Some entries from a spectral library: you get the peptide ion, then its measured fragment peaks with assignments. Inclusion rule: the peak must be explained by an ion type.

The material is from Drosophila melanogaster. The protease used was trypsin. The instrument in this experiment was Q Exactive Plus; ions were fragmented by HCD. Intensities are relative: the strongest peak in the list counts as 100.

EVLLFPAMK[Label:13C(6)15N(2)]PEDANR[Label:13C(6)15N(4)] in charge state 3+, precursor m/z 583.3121
141.102 : 3 (internal PA-CO)
169.097 : 10 (internal PA)
185.128 : 4 (y1)
185.165 : 8 (internal VL-CO)
199.181 : 6 (internal LL-CO)
201.124 : 30 (a2)
211.108 : 5 (b2-H2O)
213.160 : 4 (internal VL)
217.134 : 3 (internal FP-CO)
227.175 : 9 (internal LL)
229.119 : 19 (b2)
245.129 : 3 (internal FP)
268.157 : 6 (internal MK[Label:13C(6)15N(2)])
300.138 : 7 (internal PAM)
316.165 : 2 (internal FPA)
324.192 : 15 (b3-H2O)
342.202 : 9 (b3)
370.207 : 8 (y3)
424.223 : 4 (y7^2+)
436.248 : 6 (internal PAMK[Label:13C(6)15N(2)])
437.277 : 9 (b4-H2O)
485.235 : 3 (y4)
489.743 : 4 (y8^2+)
525.263 : 7 (y9^2+)
573.789 : 100 (y10^2+)
638.313 : 4 (y11-H2O^2+)
647.323 : 51 (y11^2+)
703.865 : 13 (y12^2+)
711.330 : 45 (y6)
760.407 : 18 (y13^2+)
847.439 : 8 (y7)
978.481 : 6 (y8)
1049.517 : 5 (y9)
1146.570 : 8 (y10)
Assignment confidence: near certain, 99%

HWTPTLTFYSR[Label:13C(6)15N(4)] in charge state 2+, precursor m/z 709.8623
110.072 : 64 (immonium H)
120.081 : 15 (immonium F)
136.076 : 17 (immonium Y)
159.092 : 15 (immonium W)
185.128 : 10 (y1)
187.144 : 12 (internal TL-CO)
215.139 : 7 (internal TL)
288.134 : 5 (internal WT)
296.151 : 46 (a2)
324.146 : 100 (b2)
425.193 : 22 (b3)
497.766 : 11 (y8^2+)
683.339 : 5 (y5)
700.854 : 28 (precursor-H2O^2+)
994.524 : 65 (y8)
1077.562 : 9 (y9-H2O)
1095.572 : 75 (y9)
1281.652 : 24 (y10)
Assignment confidence: near certain, 98%

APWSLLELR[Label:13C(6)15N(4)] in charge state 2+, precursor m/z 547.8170
84.045 : 7 (immonium E-H2O)
86.097 : 100 (immonium L/I)
102.055 : 5 (immonium E)
141.102 : 52 (a2)
159.092 : 39 (immonium W)
169.097 : 47 (b2)
185.128 : 31 (y1)
199.181 : 10 (internal LL-CO)
227.176 : 5 (internal LL)
256.145 : 14 (internal PW-CO)
284.140 : 23 (internal PW)
298.212 : 28 (y2)
355.177 : 11 (b3)
371.172 : 5 (internal PWS)
427.255 : 11 (y3)
442.209 : 4 (b4)
455.257 : 7 (y7-NH3^2+)
503.291 : 12 (y8-H2O^2+)
512.297 : 72 (y8^2+)
540.338 : 27 (y4)
653.422 : 22 (y5)
740.455 : 79 (y6)
926.534 : 63 (y7)
1005.570 : 8 (y8-H2O)
1023.587 : 4 (y8)
Assignment confidence: near certain, 99%

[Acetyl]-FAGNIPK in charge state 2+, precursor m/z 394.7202
70.066 : 20 (immonium P)
84.081 : 11 (immonium K-NH3)
86.097 : 49 (immonium L/I)
101.108 : 2 (immonium K)
120.081 : 38 (immonium F)
129.102 : 16 (y1-H2O)
130.087 : 5 (y1-NH3)
147.113 : 13 (y1)
162.092 : 100 (a1)
172.072 : 2 (internal GN)
226.155 : 11 (y2-H2O)
227.139 : 6 (y2-NH3)
233.129 : 29 (a2)
243.113 : 12 (b2-H2O)
244.166 : 71 (y2)
261.124 : 8 (b2)
318.145 : 4 (b3)
356.193 : 3 (internal AGNI)
357.249 : 3 (y3)
404.194 : 3 (a4)
432.188 : 11 (b4)
528.315 : 29 (y5)
545.270 : 3 (b5)
599.352 : 18 (y6)
Assignment confidence: very likely, 90%